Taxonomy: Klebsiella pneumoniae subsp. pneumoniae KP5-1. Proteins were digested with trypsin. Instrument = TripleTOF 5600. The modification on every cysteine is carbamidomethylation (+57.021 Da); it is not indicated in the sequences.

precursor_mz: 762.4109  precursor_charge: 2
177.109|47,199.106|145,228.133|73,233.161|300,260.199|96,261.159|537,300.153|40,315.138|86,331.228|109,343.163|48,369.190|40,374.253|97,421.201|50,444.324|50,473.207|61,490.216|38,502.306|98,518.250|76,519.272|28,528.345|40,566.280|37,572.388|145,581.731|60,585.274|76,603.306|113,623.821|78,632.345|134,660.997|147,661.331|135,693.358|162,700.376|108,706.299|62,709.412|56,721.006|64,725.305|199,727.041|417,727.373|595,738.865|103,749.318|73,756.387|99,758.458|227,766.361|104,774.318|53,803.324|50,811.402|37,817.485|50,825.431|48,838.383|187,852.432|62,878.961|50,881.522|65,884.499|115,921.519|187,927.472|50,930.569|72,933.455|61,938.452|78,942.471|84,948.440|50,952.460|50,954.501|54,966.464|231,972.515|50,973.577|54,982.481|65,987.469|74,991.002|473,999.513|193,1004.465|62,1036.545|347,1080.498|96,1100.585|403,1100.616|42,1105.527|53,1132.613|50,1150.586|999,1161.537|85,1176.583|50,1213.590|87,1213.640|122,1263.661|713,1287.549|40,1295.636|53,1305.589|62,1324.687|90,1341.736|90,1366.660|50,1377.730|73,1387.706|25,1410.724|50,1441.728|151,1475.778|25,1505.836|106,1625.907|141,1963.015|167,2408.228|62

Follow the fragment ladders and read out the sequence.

Precursor: m/z 762.4109; charge: 2+; neutral mass: 1522.807 Da.

y ladder from the C-terminus, baseline water + proton = 19.018:
y2 260.199: +241.181 = possibly K + L/I
y3 331.228: +71.029 = A
y4 444.324: +113.096 = L/I
y5 572.388: +128.064 = Q
y6 758.458: +186.070 = W
y7 921.519: +163.061 = Y
y8 1036.545: +115.026 = D
y9 1150.586: +114.041 = N
y10 1263.661: +113.075 = L/I
y11 1410.724: +147.063 = F
Delta (MH+ - last y): 113.09 = L/I

Here is the b series, read from the N-terminus and starting from a proton (1.007):
b2 261.159: +260.152 = possibly F + L/I
b3 374.253: +113.094 = L/I
b5 603.306: +229.053 = possibly D + N
b6 766.361: +163.055 = Y
b8 1080.498: +314.137 = possibly Q + W

These steps get as far as LFLNDYWQLA<gap 241.181>, leaving the gaps open. Each L may be isoleucine.

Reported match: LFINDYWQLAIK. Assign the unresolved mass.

- IK: calculated 241.179, observed 241.181
Its calculated mass is 1522.818 Da, and the precursor gives 1522.807.

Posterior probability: 0.99
Explained peaks: y2 260.199, y3 331.228, y4 444.324, y5 572.388, y6 758.458, y7 921.519, y8 1036.545, y9 1150.586, y10 1263.661, y10 2+ 632.345, y11 1410.724, b2 261.159, b3 374.253, b5 603.306, b6 766.361, b7 952.460, b8 1080.498, b11 1377.730, y9-H2O 1132.613, y10-NH3 2+ 623.821, b9-NH3 1176.583, a2 233.161, internal-IND 343.163